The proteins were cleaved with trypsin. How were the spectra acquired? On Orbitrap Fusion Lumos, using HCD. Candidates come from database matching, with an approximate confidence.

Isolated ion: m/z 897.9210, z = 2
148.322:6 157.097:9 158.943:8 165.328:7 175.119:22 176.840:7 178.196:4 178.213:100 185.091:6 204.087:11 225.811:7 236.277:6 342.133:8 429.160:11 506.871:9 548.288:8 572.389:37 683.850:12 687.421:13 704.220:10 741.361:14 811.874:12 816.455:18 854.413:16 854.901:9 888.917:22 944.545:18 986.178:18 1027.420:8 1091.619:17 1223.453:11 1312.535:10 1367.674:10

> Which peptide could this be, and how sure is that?
SPEDC(cam)DFKEDGLVKR, 99%

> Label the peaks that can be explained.
572.389 (y5), 888.917 (precursor-H2O^2+), 175.119 (y1), 816.455 (y7), 944.545 (y8), 1091.619 (y9), 854.413 (y14^2+), 741.361 (y12^2+), 687.421 (y6), 683.850 (y11^2+), 429.160 (b4), 1223.453 (b10), 704.220 (b6), 157.097 (a2), 185.091 (b2)

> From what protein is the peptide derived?
Cathelicidin antimicrobial peptide (CAMP, Q9GLV5), residues 93 to 107 (other genes whose proteins hold it: 1).

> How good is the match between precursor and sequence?
m/z (calc) = 897.9200; error = +1.1 ppm.

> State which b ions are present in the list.
b2, b4, b6 and b10.

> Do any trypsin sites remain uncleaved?
2, namely after K8 and K14.